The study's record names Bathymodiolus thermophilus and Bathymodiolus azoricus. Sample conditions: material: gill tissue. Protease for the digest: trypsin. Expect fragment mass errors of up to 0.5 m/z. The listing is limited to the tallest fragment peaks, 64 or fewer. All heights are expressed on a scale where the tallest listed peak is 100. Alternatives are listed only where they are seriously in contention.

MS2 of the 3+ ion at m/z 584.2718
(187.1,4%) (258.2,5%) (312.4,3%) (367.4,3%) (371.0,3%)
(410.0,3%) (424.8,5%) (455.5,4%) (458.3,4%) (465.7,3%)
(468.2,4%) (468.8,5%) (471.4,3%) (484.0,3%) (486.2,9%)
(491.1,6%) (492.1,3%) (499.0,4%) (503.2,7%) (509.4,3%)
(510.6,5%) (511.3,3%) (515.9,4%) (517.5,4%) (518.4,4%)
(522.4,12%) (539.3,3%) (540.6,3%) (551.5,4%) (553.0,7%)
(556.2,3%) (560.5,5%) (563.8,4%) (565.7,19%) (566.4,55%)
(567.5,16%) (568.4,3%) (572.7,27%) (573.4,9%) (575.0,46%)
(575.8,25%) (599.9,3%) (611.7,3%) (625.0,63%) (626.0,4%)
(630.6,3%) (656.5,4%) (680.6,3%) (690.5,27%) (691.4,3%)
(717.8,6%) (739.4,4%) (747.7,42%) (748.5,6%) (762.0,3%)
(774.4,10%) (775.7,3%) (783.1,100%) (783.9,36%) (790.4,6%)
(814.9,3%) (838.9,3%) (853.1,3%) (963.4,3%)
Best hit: GEANMVDVSDKNNTTR
Probability correct: 0.99
PTMs: none | Calculated monoisotopic mass: 1749.7952 Da | Precursor error: -0.9 ppm | Cleavages seen: 5 of 15 | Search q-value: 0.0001 | Precursor neutral mass: 1749.794 Da | Order not fixed by the main ion series: G1-E2, D7-R16
Fragment annotation:
187.1	b2
486.2	b5-NH3
503.2	b5
522.4	y14^3+
565.7	y15^3+ or b11-NH3^2+
566.4	y10-H2O^2+
575.0	y10^2+
625.0	y11^2+
690.5	y12^2+
747.7	y13^2+
774.4	y14-NH3^2+ or y14-H2O^2+
783.1	y14^2+